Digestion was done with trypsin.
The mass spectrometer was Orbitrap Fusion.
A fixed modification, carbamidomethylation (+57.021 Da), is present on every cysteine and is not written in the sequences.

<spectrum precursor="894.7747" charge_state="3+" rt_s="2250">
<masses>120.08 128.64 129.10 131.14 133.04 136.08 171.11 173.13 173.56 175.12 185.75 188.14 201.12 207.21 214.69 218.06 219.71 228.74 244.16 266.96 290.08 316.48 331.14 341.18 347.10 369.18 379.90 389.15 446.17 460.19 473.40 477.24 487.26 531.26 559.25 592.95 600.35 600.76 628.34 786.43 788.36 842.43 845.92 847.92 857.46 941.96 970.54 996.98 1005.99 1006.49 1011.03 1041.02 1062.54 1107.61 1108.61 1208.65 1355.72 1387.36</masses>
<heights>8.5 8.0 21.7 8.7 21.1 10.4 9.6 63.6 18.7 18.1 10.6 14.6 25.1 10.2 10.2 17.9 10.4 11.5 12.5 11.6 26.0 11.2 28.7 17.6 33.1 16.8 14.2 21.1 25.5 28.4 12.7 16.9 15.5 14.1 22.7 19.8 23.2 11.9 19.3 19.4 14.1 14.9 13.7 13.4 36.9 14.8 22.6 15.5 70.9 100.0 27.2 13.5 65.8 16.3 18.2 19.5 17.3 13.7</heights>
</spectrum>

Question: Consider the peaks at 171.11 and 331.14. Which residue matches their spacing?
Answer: Subtraction gives 160.03, which matches the residue mass of cysteine (C) with carbamidomethylation (160.03).

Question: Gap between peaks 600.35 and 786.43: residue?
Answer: The gap amounts to 186.08; the matching residue is tryptophan (W) at residue mass 186.08.

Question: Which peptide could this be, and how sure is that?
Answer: IGCEVIGASTDSHFTHLAWINTPR
Confidence in the match: 99%

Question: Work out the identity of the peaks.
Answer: 1006.49 y18++ isotope, 1005.99 y18++, 1062.54 y19++, 857.46 y7+, 347.10 GCE internal, 331.14 b3+, 460.19 b4+, 446.17 GCEV internal, 600.35 y5+, 559.25 b5+, 970.54 y8+, 133.04 imm C(cam), 389.15 CEV internal, 1208.65 y10+, 786.43 y6+, 1108.61 y9+ isotope, 175.12 y1+, 1355.72 y11+, 1107.61 y9+, 996.98 y18-H2O++, 487.26 y4+, 941.96 y16++, 531.26 a5+, 788.36 b15++, 847.92 y14++, 171.11 b2+, 120.08 imm F

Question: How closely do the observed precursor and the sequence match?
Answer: Error +0.1 ppm vs. calculated m/z 894.7746.

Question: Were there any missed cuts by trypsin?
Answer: No site was missed.